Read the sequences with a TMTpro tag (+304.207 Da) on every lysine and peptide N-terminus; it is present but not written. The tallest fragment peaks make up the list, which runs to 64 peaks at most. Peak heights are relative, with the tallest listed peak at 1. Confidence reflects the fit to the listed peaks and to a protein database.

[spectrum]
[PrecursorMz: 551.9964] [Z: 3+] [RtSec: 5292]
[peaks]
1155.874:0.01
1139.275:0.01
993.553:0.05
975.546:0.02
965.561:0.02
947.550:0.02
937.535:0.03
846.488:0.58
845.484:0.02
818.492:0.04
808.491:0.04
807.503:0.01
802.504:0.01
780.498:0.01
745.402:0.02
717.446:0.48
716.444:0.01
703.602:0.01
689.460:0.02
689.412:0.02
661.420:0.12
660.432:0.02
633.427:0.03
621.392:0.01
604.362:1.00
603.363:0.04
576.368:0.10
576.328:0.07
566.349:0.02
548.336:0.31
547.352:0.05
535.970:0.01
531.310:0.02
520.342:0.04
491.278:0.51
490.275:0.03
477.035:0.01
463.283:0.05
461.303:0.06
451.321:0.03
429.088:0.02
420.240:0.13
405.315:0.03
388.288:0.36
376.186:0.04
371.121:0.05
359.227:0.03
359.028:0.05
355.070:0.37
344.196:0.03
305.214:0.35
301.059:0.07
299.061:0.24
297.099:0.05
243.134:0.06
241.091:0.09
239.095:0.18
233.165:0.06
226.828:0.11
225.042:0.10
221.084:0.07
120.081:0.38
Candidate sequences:
1. DAILEFLN[Ammonia-loss]K [fair]
Neutral mass: 1652.967 Da
Peak labels: 120.081 = Imm-F | 243.134 = int(LE) | 305.214 = cleaved tag | 420.240 = b1 | 451.321 = y1 | 463.283 = a2 | 491.278 = b2 | 531.310 = y2-NH3 | 548.336 = y2 | 576.368 = a3 | 604.362 = b3 | 661.420 = y3 | 717.446 = b4 | 808.491 = y4 | 818.492 = a5 | 846.488 = b5 | 937.535 = y5 | 965.561 = a6 | 975.546 = b6-H2O | 993.553 = b6

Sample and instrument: Protease used: trypsin. The mass spectrometer used for acquisition was Orbitrap Fusion Lumos.